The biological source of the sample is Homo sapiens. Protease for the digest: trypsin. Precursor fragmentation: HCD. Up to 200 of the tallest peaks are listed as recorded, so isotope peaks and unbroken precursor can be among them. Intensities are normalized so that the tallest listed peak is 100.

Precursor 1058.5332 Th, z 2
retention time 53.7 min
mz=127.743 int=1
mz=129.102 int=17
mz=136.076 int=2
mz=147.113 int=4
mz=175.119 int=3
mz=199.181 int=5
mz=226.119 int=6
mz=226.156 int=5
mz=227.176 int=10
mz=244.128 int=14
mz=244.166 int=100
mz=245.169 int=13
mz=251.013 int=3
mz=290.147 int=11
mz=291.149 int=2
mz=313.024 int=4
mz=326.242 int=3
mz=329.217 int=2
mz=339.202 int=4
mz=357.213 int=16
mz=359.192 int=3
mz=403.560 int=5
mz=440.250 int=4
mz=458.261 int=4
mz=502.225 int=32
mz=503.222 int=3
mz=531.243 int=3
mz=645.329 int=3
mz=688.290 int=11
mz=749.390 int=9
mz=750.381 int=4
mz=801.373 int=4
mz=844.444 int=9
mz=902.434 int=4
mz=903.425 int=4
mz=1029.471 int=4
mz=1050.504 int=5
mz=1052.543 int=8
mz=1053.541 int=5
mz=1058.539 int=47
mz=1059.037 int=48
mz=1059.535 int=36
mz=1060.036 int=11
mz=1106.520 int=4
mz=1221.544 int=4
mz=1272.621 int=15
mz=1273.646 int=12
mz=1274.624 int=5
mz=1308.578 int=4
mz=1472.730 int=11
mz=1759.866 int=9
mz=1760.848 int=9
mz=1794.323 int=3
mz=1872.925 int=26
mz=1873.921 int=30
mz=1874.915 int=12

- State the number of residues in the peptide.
  Its length is 19 residues.

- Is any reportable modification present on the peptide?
  Yes, specifically deamidation on Q6.

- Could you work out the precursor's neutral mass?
  It is 2115.052 Da, since (m/z − 1.00728) × 2 gives that value.

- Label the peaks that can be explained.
    147.113 y1 +K
  244.166 y2 +P
  359.192 y3 +D
  749.390 y6 +NYI
  1052.543 y9 +GFV
  1272.621 y11 +GY
  1472.730 y13 +SL
  1759.866 y16 +TGQ[Deamidated]
  244.128 b2 +DK
  357.213 b3 +I
  458.261 b4 +T
  844.444 b8
  1872.925 b17
  129.102 y1-H2O
  226.156 y2-H2O
  226.119 b2-H2O
  339.202 b3-H2O
  440.250 b4-H2O
  329.217 a3
  1058.539 precursor^2
  136.076 Y immonium
  245.169 y2 M+1
  1053.541 y9 M+1
  1059.037 precursor^2 M+1
  1059.535 precursor^2 M+2
  1060.036 precursor^2 M+3
  1873.921 b17 M+1
  1874.915 b17 M+2

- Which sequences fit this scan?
  DKITGQ[Deamidated]SLGYGFVNYIDPK (99%)

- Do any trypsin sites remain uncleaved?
  1, on the C-terminal side of K2.

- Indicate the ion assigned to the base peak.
  What appears at m/z 244.166 is y2, namely the last 2 residues (PK), charge 1+.